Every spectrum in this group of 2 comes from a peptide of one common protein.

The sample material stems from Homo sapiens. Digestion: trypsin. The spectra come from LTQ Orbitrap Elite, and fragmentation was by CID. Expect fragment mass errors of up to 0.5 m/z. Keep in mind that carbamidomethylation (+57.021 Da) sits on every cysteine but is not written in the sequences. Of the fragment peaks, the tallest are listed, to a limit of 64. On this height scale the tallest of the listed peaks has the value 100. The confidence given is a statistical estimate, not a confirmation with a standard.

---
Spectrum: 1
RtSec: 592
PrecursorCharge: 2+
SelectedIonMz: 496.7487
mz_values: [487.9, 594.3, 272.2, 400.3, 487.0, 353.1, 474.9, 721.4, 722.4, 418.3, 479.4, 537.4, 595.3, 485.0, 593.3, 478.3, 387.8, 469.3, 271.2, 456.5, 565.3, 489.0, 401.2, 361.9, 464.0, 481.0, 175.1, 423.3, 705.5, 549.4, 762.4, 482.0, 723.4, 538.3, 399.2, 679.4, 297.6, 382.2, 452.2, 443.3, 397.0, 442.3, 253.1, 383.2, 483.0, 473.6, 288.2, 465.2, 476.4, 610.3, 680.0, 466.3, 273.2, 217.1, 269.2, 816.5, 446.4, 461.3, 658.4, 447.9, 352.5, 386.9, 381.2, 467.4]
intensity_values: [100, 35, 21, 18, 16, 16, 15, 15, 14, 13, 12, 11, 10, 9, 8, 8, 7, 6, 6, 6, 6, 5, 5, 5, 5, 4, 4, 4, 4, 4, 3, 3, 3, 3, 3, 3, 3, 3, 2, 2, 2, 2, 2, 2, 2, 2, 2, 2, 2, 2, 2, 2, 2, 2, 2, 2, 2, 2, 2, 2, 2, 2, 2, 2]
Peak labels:
y1 +R: 175.1
y2 +P: 272.2
y3 +Q: 400.3
y4 +H: 537.4
y5 +G: 594.3
y6 +Q: 722.4
y7^2 +I: 418.3
b2 +(+27.99)-EI: 271.2
b3 +Q: 399.2
b5 +GH: 593.3
b6 +Q: 721.4
y6-NH3: 705.5
b2-H2O: 253.1
b3-H2O: 381.2
a5: 565.3
precursor-H2O^2: 487.9
y3 isotope: 401.2
y4 isotope: 538.3
y5 isotope: 595.3
y6 isotope: 723.4
Assignment: (+27.99)-EIQGHQPR [0.90]

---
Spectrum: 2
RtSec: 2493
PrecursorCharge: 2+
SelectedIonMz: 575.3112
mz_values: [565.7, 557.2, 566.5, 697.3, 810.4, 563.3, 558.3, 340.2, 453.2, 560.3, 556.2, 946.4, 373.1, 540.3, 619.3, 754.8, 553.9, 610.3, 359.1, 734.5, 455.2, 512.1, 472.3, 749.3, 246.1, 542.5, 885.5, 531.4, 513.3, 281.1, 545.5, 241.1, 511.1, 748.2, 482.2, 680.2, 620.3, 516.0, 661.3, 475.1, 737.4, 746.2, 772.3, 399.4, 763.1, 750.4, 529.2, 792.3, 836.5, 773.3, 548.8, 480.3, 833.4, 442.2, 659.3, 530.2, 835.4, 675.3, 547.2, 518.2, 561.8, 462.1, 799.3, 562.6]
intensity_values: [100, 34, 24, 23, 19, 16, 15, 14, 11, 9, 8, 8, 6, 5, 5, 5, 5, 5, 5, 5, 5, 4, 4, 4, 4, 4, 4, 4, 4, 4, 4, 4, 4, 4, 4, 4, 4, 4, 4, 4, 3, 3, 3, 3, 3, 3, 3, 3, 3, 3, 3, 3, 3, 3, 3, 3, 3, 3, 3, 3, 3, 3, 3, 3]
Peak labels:
y4: 482.2
y5 +Q: 610.3
y6 +S: 697.3
y7 +L: 810.4
b2 +(+27.99)-VL: 241.1
b3 +V: 340.2
b4 +L: 453.2
b5 +S: 540.3
b8 +QDY: 946.4
y7-H2O: 792.3
Assignment: (+27.99)-VLVLSQDYGK [0.90]

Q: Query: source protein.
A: Spectrin beta chain, non-erythrocytic 1 (SPTBN1, Q01082).